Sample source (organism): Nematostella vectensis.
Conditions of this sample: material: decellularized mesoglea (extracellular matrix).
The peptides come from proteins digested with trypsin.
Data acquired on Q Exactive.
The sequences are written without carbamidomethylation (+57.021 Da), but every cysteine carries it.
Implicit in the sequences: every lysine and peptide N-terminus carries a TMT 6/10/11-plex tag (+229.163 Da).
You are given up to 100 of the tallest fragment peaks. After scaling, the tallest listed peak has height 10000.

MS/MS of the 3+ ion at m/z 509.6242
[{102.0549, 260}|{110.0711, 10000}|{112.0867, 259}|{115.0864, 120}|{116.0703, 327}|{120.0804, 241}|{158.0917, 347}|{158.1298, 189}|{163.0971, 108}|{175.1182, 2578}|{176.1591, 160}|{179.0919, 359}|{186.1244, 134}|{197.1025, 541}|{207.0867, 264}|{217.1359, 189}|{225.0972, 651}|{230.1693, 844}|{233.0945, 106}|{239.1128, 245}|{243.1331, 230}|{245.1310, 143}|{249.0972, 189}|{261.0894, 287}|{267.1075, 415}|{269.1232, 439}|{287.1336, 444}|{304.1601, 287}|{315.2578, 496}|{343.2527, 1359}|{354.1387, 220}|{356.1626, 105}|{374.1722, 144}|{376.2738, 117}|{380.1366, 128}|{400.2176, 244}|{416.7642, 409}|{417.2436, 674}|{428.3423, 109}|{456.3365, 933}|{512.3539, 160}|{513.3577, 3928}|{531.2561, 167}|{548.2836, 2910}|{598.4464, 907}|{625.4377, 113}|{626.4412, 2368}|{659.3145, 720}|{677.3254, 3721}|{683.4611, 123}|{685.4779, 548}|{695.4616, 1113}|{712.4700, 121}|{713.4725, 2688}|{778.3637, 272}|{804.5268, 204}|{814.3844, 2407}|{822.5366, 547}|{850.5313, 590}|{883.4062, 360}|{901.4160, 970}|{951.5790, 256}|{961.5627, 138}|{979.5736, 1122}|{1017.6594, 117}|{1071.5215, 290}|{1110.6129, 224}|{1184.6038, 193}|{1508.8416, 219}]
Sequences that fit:
#1 LLGLSHEMLER - 0.99
Modified residues: only the fixed ones | Calculated mass: 1525.8489 Da | Matched intensity: 93% | Species: Nematostella vectensis | Observed mass: 1525.851 Da
Labelled peaks:
- imm(H), 110.0711
- b3, 513.3577
- y5, 677.3254
- y4, 548.2836
- b5, 713.4725
- y1, 175.1182
- y6, 814.3844
- b4, 626.4412
- b1, 343.2527
- b7, 979.5736
- b5-H2O, 695.4616
- y7, 901.4160
- b2, 456.3365
- a4, 598.4464
- cleaved tag, 230.1693
- y5-H2O, 659.3145
- y3, 417.2436
- int SH, 225.0972
- b6, 850.5313
- a5, 685.4779
- a6, 822.5366
- int SH-CO, 197.1025
- a1, 315.2578
- y2-NH3, 287.1336
- int HE, 267.1075
- b6-H2O 2+, 416.7642
- y7-H2O, 883.4062
- y1-NH3, 158.0917
- y9, 1071.5215
- int EM, 261.0894
- y2, 304.1601
- int SH-H2O, 207.0867
- imm(E), 102.0549
- imm(R-NH3), 112.0867
- a7, 951.5790
- int HE-CO, 239.1128
- y3-NH3, 400.2176
- int LE, 243.1331
- b8, 1110.6129
- int SHE, 354.1387
- y10, 1184.6038
- int HE-H2O, 249.0972
- int ML-CO, 217.1359
- y4-NH3, 531.2561
- int EML, 374.1722
- int ML, 245.1310
- b7-H2O, 961.5627
- a2, 428.3423
- int EM-CO, 233.0945
- int EML-H2O, 356.1626